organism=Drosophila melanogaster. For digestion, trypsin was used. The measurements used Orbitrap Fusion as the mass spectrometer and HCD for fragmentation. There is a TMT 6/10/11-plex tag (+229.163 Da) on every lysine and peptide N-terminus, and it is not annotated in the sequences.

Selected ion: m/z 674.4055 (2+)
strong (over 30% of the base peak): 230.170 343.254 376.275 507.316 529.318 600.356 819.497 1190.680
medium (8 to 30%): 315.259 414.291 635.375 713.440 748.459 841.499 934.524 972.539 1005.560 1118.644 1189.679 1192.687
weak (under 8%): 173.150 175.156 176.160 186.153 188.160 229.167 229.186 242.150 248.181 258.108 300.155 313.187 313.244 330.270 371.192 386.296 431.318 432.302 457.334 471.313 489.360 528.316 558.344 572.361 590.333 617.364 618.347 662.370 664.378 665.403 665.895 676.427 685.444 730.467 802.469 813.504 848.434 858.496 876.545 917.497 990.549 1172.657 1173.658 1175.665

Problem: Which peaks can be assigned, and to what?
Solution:
- 376.28: y1 +K
- 507.32: y2 +M
- 635.38: y3 +Q
- 748.46: y4 +L
- 819.50: y5 +A
- 934.52: y6 +D
- 1005.56: y7 +A
- 343.25: b1 +L
- 414.29: b2 +A
- 529.32: b3 +D
- 600.36: b4 +A
- 713.44: b5 +L
- 841.50: b6 +Q
- 972.54: b7 +M
- 617.36: y3-18
- 618.35: y3-17
- 802.47: y5-17
- 917.50: y6-17
- 315.26: a1
- 386.30: a2
- 572.36: a4
- 685.44: a5
- 813.50: a6
- 665.40: precursor-18^2
- 665.90: precursor-17^2
- 242.15: internal-LQ
- 258.11: internal-ADA
- 300.16: internal-DAL
- 313.19: internal-ALQ
- 371.19: internal-ADAL
- 230.17: intact tag

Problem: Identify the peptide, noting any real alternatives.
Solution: LADALQMK - confident, 99%

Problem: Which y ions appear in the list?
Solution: y1, y2, y3, y4, y5, y6 and y7.

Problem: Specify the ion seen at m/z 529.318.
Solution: m/z 529.318 is due to b3, that is, the first 3 residues (LAD), charge 1+.

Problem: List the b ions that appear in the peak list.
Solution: b1, b2, b3, b4, b5, b6 and b7.